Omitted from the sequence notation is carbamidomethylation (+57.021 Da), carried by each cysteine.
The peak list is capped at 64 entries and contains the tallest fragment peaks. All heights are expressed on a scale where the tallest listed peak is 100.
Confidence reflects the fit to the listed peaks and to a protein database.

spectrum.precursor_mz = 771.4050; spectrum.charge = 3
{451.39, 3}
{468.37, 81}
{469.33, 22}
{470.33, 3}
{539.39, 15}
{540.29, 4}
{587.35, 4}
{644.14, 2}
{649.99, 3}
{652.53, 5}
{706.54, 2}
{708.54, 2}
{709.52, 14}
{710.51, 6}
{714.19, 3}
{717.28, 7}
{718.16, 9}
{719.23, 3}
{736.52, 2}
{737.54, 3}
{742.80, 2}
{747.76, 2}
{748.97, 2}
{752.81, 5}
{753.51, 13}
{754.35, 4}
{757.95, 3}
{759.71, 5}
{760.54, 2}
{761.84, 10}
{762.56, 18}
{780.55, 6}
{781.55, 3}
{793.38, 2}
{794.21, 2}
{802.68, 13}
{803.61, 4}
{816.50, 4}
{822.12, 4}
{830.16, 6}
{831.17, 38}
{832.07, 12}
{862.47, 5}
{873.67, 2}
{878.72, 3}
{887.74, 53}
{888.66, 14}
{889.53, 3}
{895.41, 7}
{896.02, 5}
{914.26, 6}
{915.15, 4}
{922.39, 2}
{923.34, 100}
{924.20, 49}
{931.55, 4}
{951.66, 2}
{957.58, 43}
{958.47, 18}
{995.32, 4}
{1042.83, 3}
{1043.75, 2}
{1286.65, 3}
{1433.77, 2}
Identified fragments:
- y4, 468.37
- y4 iso1, 469.33
- y5, 539.39
- y5 iso1, 540.29
- b6, 587.35
- y6, 652.53
- y7, 709.52
- y7 iso1, 710.51
- b14-H2O 2+, 757.95
- y8-H2O, 762.56
- y8, 780.55
- y8 iso1, 781.55
- b15 2+, 802.68
- b16 2+, 831.17
- b17 2+, 887.74
- b18 2+, 923.34
- b9, 931.55
- b12, 1286.65
- b13, 1433.77
Rank 1: MATLGLDQTPEEFVAGLAPPVR
Confidence: 90%
Runners-up: nothing close
Error: +2.1 ppm | Matched intensity: 57% | Backbone bonds with an ion: 9 of 21 | Taxon: Chlamydomonas reinhardtii | Residues whose order the peaks leave open: M1-L6, D7-T9, P10-E12, P19-R22

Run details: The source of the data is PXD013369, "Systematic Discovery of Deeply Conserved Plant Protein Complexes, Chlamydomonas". Taxon: Chlamydomonas reinhardtii. Recorded for this sample: run type: fraction series; strain: UTEX 2337 (cell wall-less); material: whole cells; extract: nuclear extract (CelLytic PN kit); method: size exclusion fractionation (BioSep-SEC-s4000), Orbitrap Fusion; fraction: 27. Digestion of the proteins employed trypsin. Fragment m/z values are accurate only to about 0.5.